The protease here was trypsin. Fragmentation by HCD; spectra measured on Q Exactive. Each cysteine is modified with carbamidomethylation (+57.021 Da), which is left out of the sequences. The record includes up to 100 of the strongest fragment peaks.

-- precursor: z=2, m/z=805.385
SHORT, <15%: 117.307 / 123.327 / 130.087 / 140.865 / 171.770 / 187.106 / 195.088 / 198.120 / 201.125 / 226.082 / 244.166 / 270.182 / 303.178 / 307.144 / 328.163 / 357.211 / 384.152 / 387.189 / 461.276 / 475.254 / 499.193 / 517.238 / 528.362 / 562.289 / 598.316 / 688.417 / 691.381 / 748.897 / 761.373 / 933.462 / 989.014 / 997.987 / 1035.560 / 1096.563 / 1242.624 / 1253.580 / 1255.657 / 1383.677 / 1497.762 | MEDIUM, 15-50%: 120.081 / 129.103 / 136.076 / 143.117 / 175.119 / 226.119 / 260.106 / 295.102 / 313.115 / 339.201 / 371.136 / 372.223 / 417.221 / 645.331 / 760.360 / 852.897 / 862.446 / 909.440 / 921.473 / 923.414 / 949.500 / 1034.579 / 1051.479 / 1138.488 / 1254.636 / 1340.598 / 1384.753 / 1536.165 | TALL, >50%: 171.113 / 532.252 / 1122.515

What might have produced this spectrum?
AVVSMAQYDIDNQR - confident

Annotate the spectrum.
175.119 y1, 303.178 y2, 417.221 y3, 532.252 y4, 645.331 y5, 760.360 y6, 923.414 y7, 1051.479 y8, 1122.515 y9, 1340.598 y11, 171.113 b2, 270.182 b3, 357.211 b4, 517.238 y8-H2O 2+, 339.201 b4-H2O, 143.117 a2, 187.106 int(VS), 136.076 imm(Y)

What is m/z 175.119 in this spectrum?
The peak at m/z 175.119 is the ion y1, which here means the last residue (R), charge 1+.

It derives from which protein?
Nck-associated protein 1 homolog (napA, A7RU46), residues 719 to 732.

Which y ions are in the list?
y1, y2, y3, y4, y5, y6, y7, y8, y9 and y11.